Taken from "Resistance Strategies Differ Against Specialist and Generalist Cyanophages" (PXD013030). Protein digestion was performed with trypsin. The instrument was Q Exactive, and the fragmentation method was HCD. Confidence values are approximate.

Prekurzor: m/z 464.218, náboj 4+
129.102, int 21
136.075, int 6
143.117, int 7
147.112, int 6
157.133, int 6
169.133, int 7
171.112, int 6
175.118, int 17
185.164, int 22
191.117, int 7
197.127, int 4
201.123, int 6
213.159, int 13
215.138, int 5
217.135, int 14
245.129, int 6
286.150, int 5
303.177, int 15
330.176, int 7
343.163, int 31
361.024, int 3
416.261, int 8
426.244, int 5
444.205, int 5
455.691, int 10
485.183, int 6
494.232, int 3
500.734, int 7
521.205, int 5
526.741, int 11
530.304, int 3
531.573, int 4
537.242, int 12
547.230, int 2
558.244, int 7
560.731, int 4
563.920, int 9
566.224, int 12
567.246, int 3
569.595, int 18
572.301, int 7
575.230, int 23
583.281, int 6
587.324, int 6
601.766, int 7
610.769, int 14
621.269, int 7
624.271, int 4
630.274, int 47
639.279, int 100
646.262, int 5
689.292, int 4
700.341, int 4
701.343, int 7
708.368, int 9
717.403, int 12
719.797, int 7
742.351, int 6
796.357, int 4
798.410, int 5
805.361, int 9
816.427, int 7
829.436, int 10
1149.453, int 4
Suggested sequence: FPSQNDLEAVQGNIQR with a potassium ion in place of a proton (+37.956 Da); the site is not settled
Conf.: fairly confident
Neutral mass: 1852.843 Da
Explained peaks: 175.12: y1 | 303.18: y2 | 416.26: y3 | 530.30: y4 | 587.32: y5 | 526.74: y9++ | 583.28: y10++ | 805.36: y14++ | 245.13: b2 | 689.29: b6 | 286.15: y2-NH3 | 796.36: y14-H2O++ | 217.14: a2